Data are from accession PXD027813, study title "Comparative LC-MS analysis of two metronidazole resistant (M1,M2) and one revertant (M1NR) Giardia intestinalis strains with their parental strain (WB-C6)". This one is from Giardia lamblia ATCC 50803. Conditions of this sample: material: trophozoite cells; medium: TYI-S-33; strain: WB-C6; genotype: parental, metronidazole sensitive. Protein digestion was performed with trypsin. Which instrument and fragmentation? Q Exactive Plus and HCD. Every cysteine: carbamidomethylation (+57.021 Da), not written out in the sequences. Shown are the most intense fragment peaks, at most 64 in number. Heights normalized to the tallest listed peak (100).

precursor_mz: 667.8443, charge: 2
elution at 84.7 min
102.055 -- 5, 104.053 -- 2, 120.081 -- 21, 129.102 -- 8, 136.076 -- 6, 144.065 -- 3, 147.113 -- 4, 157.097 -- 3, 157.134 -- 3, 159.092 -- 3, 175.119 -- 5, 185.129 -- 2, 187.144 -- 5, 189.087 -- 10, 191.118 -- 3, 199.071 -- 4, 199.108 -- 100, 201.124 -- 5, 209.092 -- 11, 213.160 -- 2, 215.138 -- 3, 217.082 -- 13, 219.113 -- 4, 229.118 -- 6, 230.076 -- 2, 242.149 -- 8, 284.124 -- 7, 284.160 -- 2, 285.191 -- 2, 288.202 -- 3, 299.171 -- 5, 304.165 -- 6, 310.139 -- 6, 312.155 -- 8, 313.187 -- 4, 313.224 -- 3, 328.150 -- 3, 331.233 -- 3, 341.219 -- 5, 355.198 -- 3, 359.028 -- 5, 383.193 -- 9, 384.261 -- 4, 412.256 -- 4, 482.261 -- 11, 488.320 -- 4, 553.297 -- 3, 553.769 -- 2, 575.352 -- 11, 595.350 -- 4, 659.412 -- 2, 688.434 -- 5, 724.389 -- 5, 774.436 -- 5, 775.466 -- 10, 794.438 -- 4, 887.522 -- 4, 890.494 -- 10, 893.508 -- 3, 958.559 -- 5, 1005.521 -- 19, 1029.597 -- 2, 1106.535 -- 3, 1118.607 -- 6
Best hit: DTLDDSLSTVLR
Confidence: 0.99
Formula: C55H95N15O23
Theoretical neutral mass: 1333.6725 Da
Precursor mass error: +1.1 ppm
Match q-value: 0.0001
Measured neutral mass: 1333.674 Da
Residues whose order the peaks leave open: D1-T2, T9-V10
Fragment matches: 175.119 = y1+, 288.202 = y2+, 488.320 = y4+, 575.352 = y5+, 688.434 = y6+, 775.466 = y7+, 890.494 = y8+, 1005.521 = y9+, 1118.607 = y10+, 217.082 = b2+, 199.071 = b2-H2O+, 312.155 = b3-H2O+, 189.087 = a2+